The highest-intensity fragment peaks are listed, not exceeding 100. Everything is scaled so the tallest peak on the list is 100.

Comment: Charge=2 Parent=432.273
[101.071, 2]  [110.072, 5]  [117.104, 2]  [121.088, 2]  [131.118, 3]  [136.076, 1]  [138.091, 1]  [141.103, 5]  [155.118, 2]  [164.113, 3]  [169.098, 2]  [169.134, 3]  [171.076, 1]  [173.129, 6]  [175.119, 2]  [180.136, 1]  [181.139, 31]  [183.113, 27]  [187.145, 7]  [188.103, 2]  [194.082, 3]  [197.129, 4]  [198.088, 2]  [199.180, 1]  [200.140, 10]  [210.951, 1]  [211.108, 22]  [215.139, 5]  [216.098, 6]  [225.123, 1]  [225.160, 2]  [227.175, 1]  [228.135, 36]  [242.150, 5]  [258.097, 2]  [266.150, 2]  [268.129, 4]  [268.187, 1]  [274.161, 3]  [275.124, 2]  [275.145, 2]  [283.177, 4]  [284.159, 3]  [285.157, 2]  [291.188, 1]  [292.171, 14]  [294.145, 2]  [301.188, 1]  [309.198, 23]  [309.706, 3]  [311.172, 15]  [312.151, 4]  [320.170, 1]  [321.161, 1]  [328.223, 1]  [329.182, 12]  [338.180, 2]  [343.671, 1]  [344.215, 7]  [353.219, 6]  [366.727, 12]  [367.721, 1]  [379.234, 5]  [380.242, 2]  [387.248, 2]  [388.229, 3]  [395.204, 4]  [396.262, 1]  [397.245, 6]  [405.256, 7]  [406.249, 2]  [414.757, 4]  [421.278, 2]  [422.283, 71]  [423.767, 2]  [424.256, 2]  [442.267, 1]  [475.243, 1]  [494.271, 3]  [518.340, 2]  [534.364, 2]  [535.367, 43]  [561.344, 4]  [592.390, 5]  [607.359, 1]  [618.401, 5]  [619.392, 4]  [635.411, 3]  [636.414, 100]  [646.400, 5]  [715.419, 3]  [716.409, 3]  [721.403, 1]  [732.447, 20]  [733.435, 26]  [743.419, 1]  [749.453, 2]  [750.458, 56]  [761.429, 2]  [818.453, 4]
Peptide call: LNTIFKK
How sure: 85%
PTMs: none | Intensity explained: 64% | Bonds covered: 4 of 6 | Organism: Homo sapiens | Observed mass: 862.531 Da | Stretches of unproven order: F5-K7
Peaks accounted for: 187.145 [int(TI-CO)], 188.103 [int(NT-CO)], 197.129 [int(TI-H2O)], 198.088 [int(NT-H2O)], 200.140 [a2], 211.108 [b2-NH3], 215.139 [int(TI)], 216.098 [int(NT)], 228.135 [b2], 268.187 [y4++], 301.188 [a3], 309.706 [y5-H2O++], 311.172 [b3-H2O], 312.151 [b3-NH3], 329.182 [b3], 366.727 [y6-H2O++], 405.256 [y3-NH3], 422.283 [y3], 423.767 [p-NH3++], 424.256 [b4-H2O], 442.267 [b4], 518.340 [y4-NH3], 535.367 [y4], 618.401 [y5-H2O], 619.392 [y5-NH3], 636.414 [y5], 732.447 [y6-H2O], 733.435 [y6-NH3], 750.458 [y6]
Likely also present: SLHHPNIVGYR (3+), giving 175.119 [y1], 395.204 [y3], 475.243 [b4], 607.359 [y5], 721.403 [y6]

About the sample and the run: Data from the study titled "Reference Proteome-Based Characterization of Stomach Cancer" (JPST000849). The sample is from Homo sapiens. Sample conditions: strain: SNU-1; material: cells; health: stomach cancer; fraction: fraction 7. Digestion was done with trypsin. Acquisition: HCD on Q Exactive.